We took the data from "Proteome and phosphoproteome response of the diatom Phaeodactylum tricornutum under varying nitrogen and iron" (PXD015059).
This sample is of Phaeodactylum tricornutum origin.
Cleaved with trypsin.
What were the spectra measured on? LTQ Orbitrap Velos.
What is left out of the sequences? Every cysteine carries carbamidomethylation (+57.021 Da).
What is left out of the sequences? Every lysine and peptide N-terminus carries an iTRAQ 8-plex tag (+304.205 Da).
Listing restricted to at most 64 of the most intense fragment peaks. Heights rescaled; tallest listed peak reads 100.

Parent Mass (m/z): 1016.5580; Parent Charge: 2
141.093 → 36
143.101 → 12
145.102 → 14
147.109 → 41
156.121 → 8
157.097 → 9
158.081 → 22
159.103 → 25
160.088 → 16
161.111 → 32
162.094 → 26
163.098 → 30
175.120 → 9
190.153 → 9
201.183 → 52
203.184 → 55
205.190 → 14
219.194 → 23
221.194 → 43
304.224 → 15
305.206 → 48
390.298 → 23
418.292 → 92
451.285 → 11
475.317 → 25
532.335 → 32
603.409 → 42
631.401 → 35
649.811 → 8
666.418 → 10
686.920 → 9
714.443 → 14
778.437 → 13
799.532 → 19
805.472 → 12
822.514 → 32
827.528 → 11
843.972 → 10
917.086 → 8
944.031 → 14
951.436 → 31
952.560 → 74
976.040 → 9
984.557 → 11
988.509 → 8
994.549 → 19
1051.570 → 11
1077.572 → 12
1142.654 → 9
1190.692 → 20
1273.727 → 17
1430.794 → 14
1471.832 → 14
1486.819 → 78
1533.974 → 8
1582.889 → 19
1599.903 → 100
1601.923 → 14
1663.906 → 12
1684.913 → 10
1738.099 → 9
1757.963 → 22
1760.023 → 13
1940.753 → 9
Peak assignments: y5 = 822.514, y7 +GD = 994.549, b1 +I = 418.292, b2 +G = 475.317, b3 +G = 532.335, b4 +V = 631.401, b5 +M[+15.9949] = 778.437, y5-NH3 = 805.472, b5-CH4SO = 714.443, b6-CH4SO = 827.528, b8-H2O = 1077.572, a1 = 390.298, a4 = 603.409, prec-CH4SO++ = 984.557
ID: IGGVM[+15.9949]IM[+15.9949]GDRGTGK
Estimated confidence: firm, 99%
Chemical formula: C71[13C]14H150N24[15N]2O26S2
Theoretical neutral mass: 2031.1066 Da
Precursor mass error: -2.6 ppm
Bond coverage: 7 of 13
Source protein: Mg-protoporphyrin IX chelatase (chlI, A0A6B9XTZ5)
Location: 38-51
Order not fixed by the main ion series: I6-M7, G8-D9, R10-K14